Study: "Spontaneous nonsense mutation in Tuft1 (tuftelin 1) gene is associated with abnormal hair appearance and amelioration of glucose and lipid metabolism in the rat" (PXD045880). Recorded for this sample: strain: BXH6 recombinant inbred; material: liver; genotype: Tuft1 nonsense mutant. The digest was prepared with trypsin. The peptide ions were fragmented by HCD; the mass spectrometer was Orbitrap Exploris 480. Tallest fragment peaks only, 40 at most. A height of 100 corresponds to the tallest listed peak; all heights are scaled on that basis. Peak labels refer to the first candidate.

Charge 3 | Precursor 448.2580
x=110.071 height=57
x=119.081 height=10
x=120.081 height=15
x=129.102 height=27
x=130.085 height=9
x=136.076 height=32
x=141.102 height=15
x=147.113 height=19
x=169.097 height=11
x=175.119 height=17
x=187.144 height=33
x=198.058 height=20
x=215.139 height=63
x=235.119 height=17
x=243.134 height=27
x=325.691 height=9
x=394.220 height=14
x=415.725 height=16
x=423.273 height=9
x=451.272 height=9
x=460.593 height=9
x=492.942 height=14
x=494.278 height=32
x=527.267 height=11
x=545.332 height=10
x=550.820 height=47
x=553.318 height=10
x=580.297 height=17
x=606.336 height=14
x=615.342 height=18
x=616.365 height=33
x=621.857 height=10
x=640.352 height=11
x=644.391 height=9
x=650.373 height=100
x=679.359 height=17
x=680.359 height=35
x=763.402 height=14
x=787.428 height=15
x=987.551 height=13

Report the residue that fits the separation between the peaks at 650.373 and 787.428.
gap=137.055; residue=histidine (H); residue mass=137.059

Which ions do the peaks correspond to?
* 175.119 = y1 +R
* 553.318 = y4 +HQL
* 650.373 = y5 +P
* 325.691 = y5++
* 787.428 = y6 +H
* 394.220 = y6++
* 987.551 = y8 +SL
* 494.278 = y8++
* 550.820 = y9++ +L
* 615.342 = y10++ +E
* 243.134 = b2 +LE
* 606.336 = y10-H2O++
* 215.139 = a2
* 235.119 = int. HP
* 110.071 = imm. H

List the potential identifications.
LELSLHPHQLR
Chance of being right: 99%